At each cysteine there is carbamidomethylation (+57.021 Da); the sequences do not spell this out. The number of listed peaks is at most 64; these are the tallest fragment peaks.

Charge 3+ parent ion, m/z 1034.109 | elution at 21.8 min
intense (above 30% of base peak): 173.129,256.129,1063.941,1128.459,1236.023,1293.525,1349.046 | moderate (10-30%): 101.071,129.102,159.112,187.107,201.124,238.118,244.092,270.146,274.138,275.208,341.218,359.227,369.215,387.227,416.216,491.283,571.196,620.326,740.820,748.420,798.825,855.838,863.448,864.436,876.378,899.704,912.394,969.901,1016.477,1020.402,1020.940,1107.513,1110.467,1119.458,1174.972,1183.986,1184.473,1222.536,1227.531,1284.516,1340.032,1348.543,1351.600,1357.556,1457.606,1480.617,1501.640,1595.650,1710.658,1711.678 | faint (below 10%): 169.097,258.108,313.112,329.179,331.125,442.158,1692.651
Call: VSSIQDSQESTDIDDEEDEDDKESEKK, 0.99
Modifications: none | Explained intensity: 79% | Bond coverage: 21 of 26 | Precursor neutral mass: 3099.305 Da | Stretches of unproven order: V1-S2, S7-Q8, S10-T11, E19-D20
Assignments: 275.208 (y2), 491.283 (y4), 620.326 (y5), 748.420 (y6), 863.448 (y7), 1107.513 (y9), 1222.536 (y10), 1351.600 (y11), 1480.617 (y12), 740.820 (y12++), 1595.650 (y13), 1710.658 (y14), 855.838 (y14++), 912.394 (y15++), 969.901 (y16++), 1063.941 (y18++), 1128.459 (y19++), 1236.023 (y21++), 1293.525 (y22++), 1357.556 (y23++), 1457.606 (y25++), 187.107 (b2), 274.138 (b3), 387.227 (b4), 1349.046 (b24++), 129.102 (y1-H2O), 1692.651 (y14-H2O), 1119.458 (y19-H2O++), 1183.986 (y20-NH3++), 1284.516 (y22-H2O++), 1348.543 (y23-H2O++), 169.097 (b2-H2O), 256.129 (b3-H2O), 369.215 (b4-H2O), 1340.032 (b24-H2O++), 159.112 (a2), 359.227 (a4), 173.129 (internal SI-CO), 201.124 (internal SI), 244.092 (internal QD), 258.108 (internal QE), 313.112 (internal QDS-H2O), 329.179 (internal SIQ), 331.125 (internal QDS), 416.216 (internal SSIQ), 101.071 (imm Q)

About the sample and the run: Sample details: run type: standard. For these spectra the fragmentation method was HCD. Material: synthetic peptides.